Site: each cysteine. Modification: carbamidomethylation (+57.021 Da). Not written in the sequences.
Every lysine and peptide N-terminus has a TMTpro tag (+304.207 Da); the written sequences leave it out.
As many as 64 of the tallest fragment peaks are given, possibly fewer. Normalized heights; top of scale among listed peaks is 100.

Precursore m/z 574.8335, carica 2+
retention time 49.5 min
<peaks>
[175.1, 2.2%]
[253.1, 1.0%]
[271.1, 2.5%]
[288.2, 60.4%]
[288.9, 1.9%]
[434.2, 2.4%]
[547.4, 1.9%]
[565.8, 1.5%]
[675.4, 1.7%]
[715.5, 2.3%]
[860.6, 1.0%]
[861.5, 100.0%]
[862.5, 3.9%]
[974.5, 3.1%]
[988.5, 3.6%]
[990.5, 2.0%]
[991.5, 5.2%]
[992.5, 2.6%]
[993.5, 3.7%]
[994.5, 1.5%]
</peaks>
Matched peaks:
- 175.1: y1
- 288.2: y2
- 715.5: y6
- 434.2: b1
- 547.4: b2
- 675.4: b3
- 861.5: b5
- 974.5: b6
- 271.1: y2-NH3
- 862.5: b5 13C
Top hit: EIQADIR (confidence 99%)
Molecular formula: C43[13C]7H86N12[15N]2O16
Calculated mass: 1147.6522 Da
Mass error: +0.2 ppm
Intensity explained: 88%
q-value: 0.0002
Organism: Streptomyces formicae
Residues the ladder does not order: A4-D5

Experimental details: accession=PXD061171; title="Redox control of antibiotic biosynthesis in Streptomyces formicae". Sample source (organism): Streptomyces formicae. Conditions of this sample: material: whole-cell biomass; medium: SFM agar; time: 5 days growth. The protein sample was treated with trypsin for digestion. Fragmentation by CID; spectra measured on Orbitrap Eclipse. Fragment masses are of low resolution, good to about 0.5 m/z.